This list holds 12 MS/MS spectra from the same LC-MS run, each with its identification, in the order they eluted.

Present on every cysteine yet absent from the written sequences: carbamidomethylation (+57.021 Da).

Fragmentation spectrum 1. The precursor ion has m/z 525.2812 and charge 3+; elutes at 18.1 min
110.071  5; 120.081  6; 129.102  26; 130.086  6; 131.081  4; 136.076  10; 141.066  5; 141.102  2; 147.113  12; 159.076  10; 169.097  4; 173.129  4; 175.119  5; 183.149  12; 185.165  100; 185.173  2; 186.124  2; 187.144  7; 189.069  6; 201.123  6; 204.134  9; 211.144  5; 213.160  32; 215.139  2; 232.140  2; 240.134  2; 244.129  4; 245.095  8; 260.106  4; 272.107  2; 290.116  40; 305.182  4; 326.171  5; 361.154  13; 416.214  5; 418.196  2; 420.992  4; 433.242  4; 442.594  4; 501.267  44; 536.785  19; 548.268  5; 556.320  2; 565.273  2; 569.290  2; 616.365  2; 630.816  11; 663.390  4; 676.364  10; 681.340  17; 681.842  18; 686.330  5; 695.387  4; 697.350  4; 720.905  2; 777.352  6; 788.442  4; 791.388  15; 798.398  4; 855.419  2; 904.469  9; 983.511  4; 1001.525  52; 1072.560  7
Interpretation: LVTGMAPIDKDQTGK
Est. probability: 99%
Matched peaks:
y1-H2O	129.102
y1-NH3	130.086
internal TG-CO	131.081
internal TG-H2O	141.066
internal AP-CO	141.102
y1	147.113
internal TG	159.076
internal AP	169.097
internal VT-CO	173.129
internal PI-CO	183.149
a2	185.165
y2-H2O	186.124
internal GM	189.069
internal VT	201.123
y2	204.134
internal PI	211.144
b2	213.160
internal DK	244.129
internal GMA	260.106
internal TGM-H2O	272.107
internal TGM	290.116
y3	305.182
internal PID	326.171
internal TGMA	361.154
y4-NH3	416.214
y4	433.242
y9²⁺	501.267
y10²⁺	536.785
y5	548.268
internal PIDKD	569.290
y12²⁺	630.816
y6	676.364
y13²⁺	681.340
y13²⁺+i	681.842
internal PIDKDQ	697.350
y7	791.388
y8	904.469
y9-H2O	983.511
y9	1001.525
y10	1072.560

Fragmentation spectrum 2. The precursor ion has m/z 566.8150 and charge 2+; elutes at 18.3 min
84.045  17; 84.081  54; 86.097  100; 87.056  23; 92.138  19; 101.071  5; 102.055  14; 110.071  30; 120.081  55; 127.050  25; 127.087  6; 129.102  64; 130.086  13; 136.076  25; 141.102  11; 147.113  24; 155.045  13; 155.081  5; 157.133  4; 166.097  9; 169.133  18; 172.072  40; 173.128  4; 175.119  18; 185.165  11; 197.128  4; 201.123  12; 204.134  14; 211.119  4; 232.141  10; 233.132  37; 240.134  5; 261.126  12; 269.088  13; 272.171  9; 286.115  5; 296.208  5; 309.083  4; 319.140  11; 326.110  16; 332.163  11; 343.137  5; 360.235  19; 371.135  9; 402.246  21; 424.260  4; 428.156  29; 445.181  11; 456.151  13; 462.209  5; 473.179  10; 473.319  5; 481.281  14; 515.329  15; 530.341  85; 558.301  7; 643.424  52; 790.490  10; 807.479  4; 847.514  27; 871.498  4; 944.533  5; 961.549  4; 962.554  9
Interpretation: GNNGFLGIGRK
Est. probability: 99%
Matched peaks:
imm. K-NH3	84.081
imm. L/I	86.097
imm. N	87.056
imm. F	120.081
y1-H2O	129.102
y1-NH3	130.086
y1	147.113
b2-NH3	155.045
b2	172.072
b3-NH3	269.088
b3	286.115
internal NGF	319.140
b4-NH3	326.110
b4	343.137
y3	360.235
y8²⁺	424.260
b5-NH3	473.179
y4	473.319
y9²⁺	481.281
y5	530.341
precursor-NH3²⁺	558.301
y6	643.424
y7	790.490
y8	847.514
y9-NH3	944.533
y9	961.549

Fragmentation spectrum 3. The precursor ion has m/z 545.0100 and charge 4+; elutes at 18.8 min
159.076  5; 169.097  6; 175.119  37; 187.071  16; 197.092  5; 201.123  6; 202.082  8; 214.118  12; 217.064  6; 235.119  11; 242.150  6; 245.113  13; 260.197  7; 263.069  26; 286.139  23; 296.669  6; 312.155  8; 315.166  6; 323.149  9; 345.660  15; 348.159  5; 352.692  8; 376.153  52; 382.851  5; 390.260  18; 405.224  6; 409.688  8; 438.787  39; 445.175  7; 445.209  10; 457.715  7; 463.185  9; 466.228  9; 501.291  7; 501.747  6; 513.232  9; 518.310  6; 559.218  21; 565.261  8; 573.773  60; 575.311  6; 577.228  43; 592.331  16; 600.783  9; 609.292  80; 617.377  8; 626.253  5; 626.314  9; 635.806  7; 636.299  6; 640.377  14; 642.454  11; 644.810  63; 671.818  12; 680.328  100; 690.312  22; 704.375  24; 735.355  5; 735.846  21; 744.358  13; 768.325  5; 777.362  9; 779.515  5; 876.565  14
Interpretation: M(ox)DLSNLQAAAGSAHSDNFRR
Est. probability: 99%
Matched peaks:
internal SA	159.076
y1	175.119
internal LS	201.123
internal SN	202.082
internal AAA	214.118
internal LQ	242.150
b2	263.069
y4²⁺	296.669
b3-CH4SO	312.155
internal LSN	315.166
a3	348.159
b3	376.153
y10³⁺	382.851
b4-H2O	445.175
y7-NH3²⁺	457.715
b4	463.185
y7²⁺	466.228
y8²⁺	501.747
b5-CH4SO	513.232
b5-H2O	559.218
y10-NH3²⁺	565.261
y10²⁺	573.773
b5	577.228
y4	592.331
y11-NH3²⁺	600.783
y11²⁺	609.292
b6-CH4SO	626.314
y12-H2O²⁺	635.806
y12-NH3²⁺	636.299
y12²⁺	644.810
y13-NH3²⁺	671.818
y13²⁺	680.328
b6	690.312
y14-H2O²⁺	735.355
y14²⁺	744.358
y6-NH3	777.362

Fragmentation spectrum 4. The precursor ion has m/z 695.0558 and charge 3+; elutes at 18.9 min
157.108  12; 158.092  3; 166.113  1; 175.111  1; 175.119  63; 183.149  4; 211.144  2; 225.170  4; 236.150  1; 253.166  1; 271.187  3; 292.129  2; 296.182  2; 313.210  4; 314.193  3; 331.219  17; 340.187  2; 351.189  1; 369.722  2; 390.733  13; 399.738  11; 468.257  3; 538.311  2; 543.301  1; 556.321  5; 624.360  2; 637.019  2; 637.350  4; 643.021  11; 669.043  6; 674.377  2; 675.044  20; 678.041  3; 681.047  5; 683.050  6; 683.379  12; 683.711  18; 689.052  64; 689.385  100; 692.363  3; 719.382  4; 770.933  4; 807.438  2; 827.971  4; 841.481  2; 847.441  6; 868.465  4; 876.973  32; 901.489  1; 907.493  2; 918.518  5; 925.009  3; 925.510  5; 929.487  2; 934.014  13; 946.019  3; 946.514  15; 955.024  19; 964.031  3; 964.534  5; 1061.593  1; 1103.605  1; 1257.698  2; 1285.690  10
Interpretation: RIGGATYQVPIEVRPDRR
Est. probability: 99%
Matched peaks:
y1-H2O	157.108
y1-NH3	158.092
y2²⁺	166.113
y1	175.119
internal PI-CO	183.149
internal PI	211.144
b2-NH3	253.166
internal YQ	292.129
y2-H2O	313.210
y2-NH3	314.193
y2	331.219
internal PIE	340.187
b7-H2O²⁺	351.189
y6-H2O²⁺	390.733
y6²⁺	399.738
internal VRPD	468.257
b6-H2O	538.311
y4	543.301
b6	556.321
y17³⁺	643.021
y11-NH3²⁺	674.377
precursor-H2O³⁺	689.052
precursor-NH3³⁺	689.385
b7	719.382
b14²⁺	770.933
b8	847.441
b16-NH3²⁺	868.465
b16²⁺	876.973
y16²⁺	907.493
a9	918.518
b9-NH3	929.487
b17-H2O²⁺	946.019
b9	946.514
b17²⁺	955.024
y17²⁺	964.031
y17²⁺+i	964.534
a12	1257.698
b12	1285.690

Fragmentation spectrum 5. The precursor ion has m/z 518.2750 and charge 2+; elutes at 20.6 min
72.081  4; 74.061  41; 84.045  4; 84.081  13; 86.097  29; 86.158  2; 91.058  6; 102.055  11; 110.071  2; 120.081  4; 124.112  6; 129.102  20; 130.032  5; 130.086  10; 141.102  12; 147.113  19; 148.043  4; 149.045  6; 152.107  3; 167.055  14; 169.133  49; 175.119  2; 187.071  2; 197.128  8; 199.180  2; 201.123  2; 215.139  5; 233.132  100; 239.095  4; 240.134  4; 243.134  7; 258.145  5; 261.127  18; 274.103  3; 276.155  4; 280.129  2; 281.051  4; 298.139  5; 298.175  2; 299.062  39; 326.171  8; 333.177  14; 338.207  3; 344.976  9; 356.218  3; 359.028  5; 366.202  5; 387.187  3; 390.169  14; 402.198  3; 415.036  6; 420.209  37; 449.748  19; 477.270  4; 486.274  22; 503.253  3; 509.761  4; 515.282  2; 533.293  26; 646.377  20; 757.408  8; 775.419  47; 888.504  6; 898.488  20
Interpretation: M(ox)IEIISGEK
Est. probability: 99%
Matched peaks:
imm. E-H2O	84.045
imm. K-NH3	84.081
imm. L/I	86.097
imm. E	102.055
y1-H2O	129.102
y1-NH3	130.086
y1	147.113
internal GE	187.071
b2-CH4SO	197.128
internal IS	201.123
internal IE-CO	215.139
a2	233.132
internal IE	243.134
y2-H2O	258.145
b2	261.127
internal SGE	274.103
y2	276.155
b3-CH4SO	326.171
y3	333.177
internal IEI-H2O	338.207
internal IEI	356.218
internal ISGE	387.187
b3	390.169
y4-H2O	402.198
y4	420.209
precursor-CH4SO²⁺	486.274
b4	503.253
precursor-NH3²⁺	509.761
y5-H2O	515.282
y5	533.293
y6	646.377
y7-H2O	757.408
y7	775.419
y8	888.504

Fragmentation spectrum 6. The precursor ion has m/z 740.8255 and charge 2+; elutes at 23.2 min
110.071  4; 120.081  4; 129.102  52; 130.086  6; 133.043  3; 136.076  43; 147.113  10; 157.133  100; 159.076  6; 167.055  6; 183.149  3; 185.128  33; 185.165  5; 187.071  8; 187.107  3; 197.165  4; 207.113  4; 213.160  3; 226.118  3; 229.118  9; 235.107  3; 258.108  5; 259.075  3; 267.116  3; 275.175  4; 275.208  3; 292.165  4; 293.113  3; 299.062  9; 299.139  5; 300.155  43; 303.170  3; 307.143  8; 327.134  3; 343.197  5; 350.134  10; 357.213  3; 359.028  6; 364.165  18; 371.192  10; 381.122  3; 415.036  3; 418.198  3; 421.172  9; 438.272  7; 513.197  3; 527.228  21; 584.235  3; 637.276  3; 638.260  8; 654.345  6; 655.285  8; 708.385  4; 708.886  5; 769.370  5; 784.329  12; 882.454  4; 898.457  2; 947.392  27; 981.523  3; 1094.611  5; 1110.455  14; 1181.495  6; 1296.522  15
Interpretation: AIDAYYEQYGCK
Est. probability: 99%
Matched peaks:
y1-H2O	129.102
y1-NH3	130.086
imm. C(cam)	133.043
imm. Y	136.076
y1	147.113
a2	157.133
internal DA-CO	159.076
b2	185.128
internal DA	187.071
internal AY-CO	207.113
internal ID	229.118
internal AY	235.107
internal EQ	258.108
internal YE	293.113
internal YY-CO	299.139
b3	300.155
y2	307.143
internal YY	327.134
a4	343.197
internal DAY	350.134
y3	364.165
b4	371.192
internal YGC	381.122
internal YEQ	421.172
internal DAYY	513.197
y4	527.228
internal YYEQ	584.235
y5-NH3	638.260
y5	655.285
y6	784.329
y7	947.392
y8	1110.455
y9	1181.495
y10	1296.522

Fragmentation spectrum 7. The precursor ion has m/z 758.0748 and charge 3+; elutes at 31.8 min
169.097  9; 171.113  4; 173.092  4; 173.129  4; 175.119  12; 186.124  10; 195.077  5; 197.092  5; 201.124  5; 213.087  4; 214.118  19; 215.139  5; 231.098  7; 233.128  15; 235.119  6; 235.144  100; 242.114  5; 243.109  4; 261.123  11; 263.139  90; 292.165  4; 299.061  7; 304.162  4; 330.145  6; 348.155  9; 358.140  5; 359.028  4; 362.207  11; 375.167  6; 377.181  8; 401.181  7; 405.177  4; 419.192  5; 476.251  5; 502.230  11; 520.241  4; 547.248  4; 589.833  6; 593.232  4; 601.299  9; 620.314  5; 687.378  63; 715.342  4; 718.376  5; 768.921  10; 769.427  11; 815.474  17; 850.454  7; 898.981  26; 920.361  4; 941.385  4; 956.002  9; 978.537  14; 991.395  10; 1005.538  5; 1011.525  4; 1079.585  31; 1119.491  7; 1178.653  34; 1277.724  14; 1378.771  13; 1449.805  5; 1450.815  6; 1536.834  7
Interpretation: VYVNPYSATVVTYKPGSALSR
Est. probability: 99%
Matched peaks:
internal AT	173.092
internal TV-CO	173.129
y1	175.119
internal VN-CO	186.124
internal TV	201.124
internal VN	214.118
internal PY-CO	233.128
a2	235.144
internal PGS	242.114
internal PY	261.123
b2	263.139
internal YK	292.165
internal PYS-H2O	330.145
internal PYS	348.155
b3	362.207
internal NPY	375.167
internal YVN	377.181
internal PYSA	419.192
b4	476.251
internal PYSAT	520.241
y11²⁺	589.833
y7	687.378
y15²⁺	768.921
y15²⁺+i	769.427
y8	815.474
y16²⁺	850.454
y17²⁺	898.981
y18²⁺	956.002
y9	978.537
y19²⁺	1005.538
y10	1079.585
y11	1178.653
y12	1277.724
y13	1378.771
y14	1449.805
y14+i	1450.815
y15	1536.834

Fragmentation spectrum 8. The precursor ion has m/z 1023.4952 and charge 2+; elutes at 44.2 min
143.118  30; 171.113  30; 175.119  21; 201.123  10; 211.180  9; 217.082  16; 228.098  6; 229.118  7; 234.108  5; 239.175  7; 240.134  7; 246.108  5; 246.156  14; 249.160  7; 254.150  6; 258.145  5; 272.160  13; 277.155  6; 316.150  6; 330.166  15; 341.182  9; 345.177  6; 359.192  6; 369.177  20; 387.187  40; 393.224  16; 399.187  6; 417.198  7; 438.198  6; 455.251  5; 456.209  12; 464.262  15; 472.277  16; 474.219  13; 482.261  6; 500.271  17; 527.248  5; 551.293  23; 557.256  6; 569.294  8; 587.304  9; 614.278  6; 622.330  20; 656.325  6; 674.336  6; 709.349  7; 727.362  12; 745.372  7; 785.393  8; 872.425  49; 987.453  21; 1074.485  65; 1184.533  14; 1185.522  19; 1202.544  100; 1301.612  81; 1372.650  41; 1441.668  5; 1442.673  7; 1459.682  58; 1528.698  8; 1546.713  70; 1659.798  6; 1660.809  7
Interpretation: GITDLSSAVQSDSYASAFAR
Est. probability: 99%
Matched peaks:
a2	143.118
b2	171.113
y1	175.119
internal LS	201.123
internal TD	217.082
internal SSA-H2O	228.098
internal DL	229.118
internal SAV-H2O	240.134
internal SSA	246.108
y2	246.156
b3-H2O	254.150
internal SAV	258.145
b3	272.160
internal DLS	316.150
internal ITD	330.166
internal SSAV	345.177
a4	359.192
b4-H2O	369.177
b4	387.187
y3	393.224
internal TDLS	417.198
y4	464.262
a5	472.277
b5-H2O	482.261
b5	500.271
y5	551.293
b6-H2O	569.294
b6	587.304
y6	622.330
b7-H2O	656.325
b7	674.336
b8-H2O	727.362
b8	745.372
y7	785.393
y8	872.425
y9	987.453
y10	1074.485
y11-H2O	1184.533
y11-NH3	1185.522
y11	1202.544
y12	1301.612
y13	1372.650
y14-H2O	1441.668
y14-H2O+i	1442.673
y14	1459.682
y15-H2O	1528.698
y15	1546.713
y16	1659.798
y16+i	1660.809

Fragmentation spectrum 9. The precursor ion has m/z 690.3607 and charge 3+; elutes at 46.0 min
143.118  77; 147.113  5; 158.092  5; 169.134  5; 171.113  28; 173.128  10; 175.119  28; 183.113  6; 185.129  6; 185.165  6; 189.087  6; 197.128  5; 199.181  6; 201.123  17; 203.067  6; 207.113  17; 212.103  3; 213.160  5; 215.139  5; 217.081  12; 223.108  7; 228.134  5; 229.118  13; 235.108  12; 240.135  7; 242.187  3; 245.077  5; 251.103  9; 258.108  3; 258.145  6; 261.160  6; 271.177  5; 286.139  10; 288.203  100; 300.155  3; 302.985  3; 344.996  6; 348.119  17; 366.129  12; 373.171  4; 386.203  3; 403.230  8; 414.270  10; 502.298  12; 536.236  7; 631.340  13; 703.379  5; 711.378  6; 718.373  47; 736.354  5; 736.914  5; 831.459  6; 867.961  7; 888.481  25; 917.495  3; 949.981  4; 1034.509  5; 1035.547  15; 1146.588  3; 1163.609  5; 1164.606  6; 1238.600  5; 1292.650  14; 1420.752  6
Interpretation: GIDSYIKEQFGISEVDIR
Est. probability: 99%
Matched peaks:
a2	143.118
y1-NH3	158.092
b2	171.113
internal IS-CO	173.128
y1	175.119
internal IS-H2O	183.113
internal SE-CO	189.087
internal IS	201.123
internal DS	203.067
internal SE	217.081
internal SY-CO	223.108
internal ID	229.118
internal IK	242.187
internal SY	251.103
internal EQ	258.108
a3	258.145
y2-NH3	271.177
b3	286.139
y2	288.203
internal DSY-H2O	348.119
internal DSY	366.129
b4	373.171
y3-NH3	386.203
y3	403.230
y4	502.298
b5	536.236
y5	631.340
y6	718.373
y7	831.459
y8	888.481
y16²⁺	949.981
b9	1034.509
y9	1035.547
y10-NH3	1146.588
y10	1163.609
y10+i	1164.606
b11	1238.600
y11	1292.650
y12	1420.752

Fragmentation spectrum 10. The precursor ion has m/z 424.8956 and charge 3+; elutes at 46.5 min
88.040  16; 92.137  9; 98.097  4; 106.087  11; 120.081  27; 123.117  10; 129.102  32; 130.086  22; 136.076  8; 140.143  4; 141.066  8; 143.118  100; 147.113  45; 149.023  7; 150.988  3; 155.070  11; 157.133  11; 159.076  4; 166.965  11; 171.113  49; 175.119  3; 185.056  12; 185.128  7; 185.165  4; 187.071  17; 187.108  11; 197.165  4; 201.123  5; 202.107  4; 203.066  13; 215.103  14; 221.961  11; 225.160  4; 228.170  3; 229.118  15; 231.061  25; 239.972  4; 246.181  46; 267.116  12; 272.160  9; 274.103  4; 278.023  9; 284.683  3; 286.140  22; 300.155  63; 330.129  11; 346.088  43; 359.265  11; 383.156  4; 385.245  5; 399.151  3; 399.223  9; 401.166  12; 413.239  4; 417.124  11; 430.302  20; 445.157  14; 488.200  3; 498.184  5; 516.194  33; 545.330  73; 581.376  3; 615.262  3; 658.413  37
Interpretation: AVDDDVLDALVK
Est. probability: 99%
Matched peaks:
imm. D	88.040
y1-H2O	129.102
y1-NH3	130.086
a2	143.118
y1	147.113
internal AL-CO	157.133
internal DA-CO	159.076
b2	171.113
internal AL	185.128
internal DA	187.071
internal VD-CO	187.108
internal LD-CO	201.123
internal DD-CO	203.066
internal VD	215.103
y2-H2O	228.170
internal LD	229.118
internal DD	231.061
y2	246.181
b3	286.140
internal LDA	300.155
internal VDD	330.129
internal DDD	346.088
y3	359.265
b4-H2O	383.156
internal VLDA	399.223
b4	401.166
internal LDAL	413.239
y4	430.302
internal VDDD	445.157
a5	488.200
b5-H2O	498.184
b5	516.194
y5	545.330
b6	615.262
y6	658.413

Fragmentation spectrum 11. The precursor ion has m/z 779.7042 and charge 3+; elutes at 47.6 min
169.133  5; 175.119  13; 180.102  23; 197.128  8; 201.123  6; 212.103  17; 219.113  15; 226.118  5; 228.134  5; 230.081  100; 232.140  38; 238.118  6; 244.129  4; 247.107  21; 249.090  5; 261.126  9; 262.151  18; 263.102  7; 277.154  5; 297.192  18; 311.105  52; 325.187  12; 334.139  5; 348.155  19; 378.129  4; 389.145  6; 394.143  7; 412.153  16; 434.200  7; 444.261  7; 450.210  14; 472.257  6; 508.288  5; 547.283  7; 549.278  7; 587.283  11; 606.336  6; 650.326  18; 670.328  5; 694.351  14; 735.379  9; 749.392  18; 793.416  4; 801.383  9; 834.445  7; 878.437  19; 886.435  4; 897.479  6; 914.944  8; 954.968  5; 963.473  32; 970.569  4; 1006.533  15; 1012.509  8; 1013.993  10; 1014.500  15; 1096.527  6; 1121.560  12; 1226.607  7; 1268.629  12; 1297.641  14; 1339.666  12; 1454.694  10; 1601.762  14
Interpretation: KFIQVDDSYFDDAVFIGDSR
Est. probability: 90%
Matched peaks:
y1	175.119
y2	262.151
y4	434.200
y5	547.283
y6	694.351
y7	793.416
b9	1096.527

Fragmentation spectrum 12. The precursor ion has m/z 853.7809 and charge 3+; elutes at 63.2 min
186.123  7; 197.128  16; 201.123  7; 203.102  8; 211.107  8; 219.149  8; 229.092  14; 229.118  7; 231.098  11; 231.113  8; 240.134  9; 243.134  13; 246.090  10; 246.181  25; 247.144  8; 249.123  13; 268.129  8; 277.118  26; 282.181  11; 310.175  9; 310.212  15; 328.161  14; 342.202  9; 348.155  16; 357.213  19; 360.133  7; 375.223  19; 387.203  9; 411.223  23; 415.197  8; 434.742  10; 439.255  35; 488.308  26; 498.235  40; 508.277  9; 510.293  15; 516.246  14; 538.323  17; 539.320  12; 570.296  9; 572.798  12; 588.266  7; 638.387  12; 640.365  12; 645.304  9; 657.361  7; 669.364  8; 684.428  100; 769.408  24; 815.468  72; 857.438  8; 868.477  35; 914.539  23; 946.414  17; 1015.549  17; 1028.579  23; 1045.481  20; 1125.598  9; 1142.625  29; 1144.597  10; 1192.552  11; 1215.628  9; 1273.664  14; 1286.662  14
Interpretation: TEKPALEVFEAAMNNVMPVLEVK
Est. probability: 99%
Matched peaks:
internal PV	197.128
internal EV-CO	201.123
a2	203.102
internal EV-H2O	211.107
internal VF-CO	219.149
internal NN	229.092
internal EV	229.118
b2	231.098
internal LE	243.134
internal MN	246.090
y2	246.181
internal VF	247.144
internal FE-CO	249.123
internal FE	277.118
internal PAL	282.181
internal PVL	310.212
internal NNV	328.161
internal LEV	342.202
internal FEA	348.155
y3-H2O	357.213
internal MNN	360.133
y3	375.223
internal PALE	411.223
b8²⁺	434.742
internal PVLE	439.255
y4	488.308
b9²⁺	508.277
internal PALEV	510.293
internal PVLEV	538.323
b10²⁺	572.798
b6	640.365
internal PALEVF	657.361
y6	684.428
b7	769.408
y7	815.468
b8	868.477
y8	914.539
b9	1015.549
y9	1028.579
y10-NH3	1125.598
y10	1142.625
b10	1144.597
b11	1215.628
y11	1273.664
b12	1286.662

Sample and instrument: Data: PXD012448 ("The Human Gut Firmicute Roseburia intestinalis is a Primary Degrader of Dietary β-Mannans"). Biological source: Roseburia intestinalis L1-82. Mid-exponential cultures; bead-beating lysis, TCA precipitation, SDS-PAGE cut into five slices, in-gel tryptic digestion, C18 ZipTip desalting; nanoLC-MS/MS on Q Exactive; MaxQuant label-free quantification. Sample conditions: strain: L1-82; genome: PRJNA30005; medium: YCFA with 0.5% acetylated galactoglucomannan; time: mid-exponential phase. Proteolysis: trypsin. Run on Q Exactive, fragmented with HCD.